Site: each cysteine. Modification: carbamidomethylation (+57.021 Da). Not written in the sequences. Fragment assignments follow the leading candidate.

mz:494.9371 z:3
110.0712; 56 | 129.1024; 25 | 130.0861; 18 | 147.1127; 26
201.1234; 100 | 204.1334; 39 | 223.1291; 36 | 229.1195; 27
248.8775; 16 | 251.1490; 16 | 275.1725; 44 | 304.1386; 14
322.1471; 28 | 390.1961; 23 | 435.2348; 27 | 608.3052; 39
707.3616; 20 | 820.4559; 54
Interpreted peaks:
147.1127 → y1 +K
204.1334 → y2 +G
275.1725 → y3 +A
390.1961 → y4 +D
608.3052 → y6 +AF
707.3616 → y7 +V
820.4559 → y8 +L
229.1195 → b2 +VE
129.1024 → y1-H2O
130.0861 → y1-NH3
201.1234 → a2
251.1490 → int. HI
435.2348 → int. PSHI
110.0712 → immonium H
Ranking:
1. VEPSHILVAFDAGK, 99%
Modified residues: none | Elemental formula: C68H107N17O20 | Calculated monoisotopic mass: 1481.7878 Da | Residues whose order the peaks leave open: V1-E2, P3-I6, A9-F10

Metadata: Organisms in this study: Streptococcus pneumoniae TIGR4 and Streptococcus pneumoniae D39. Sample conditions: strain: TIGR4; genotype: wild type; material: cell lysate; extract: size-exclusion fractions 4-5, >10 kDa, SDS-PAGE band. The proteins had been digested by trypsin. The experiment used Q Exactive HF as its mass spectrometer.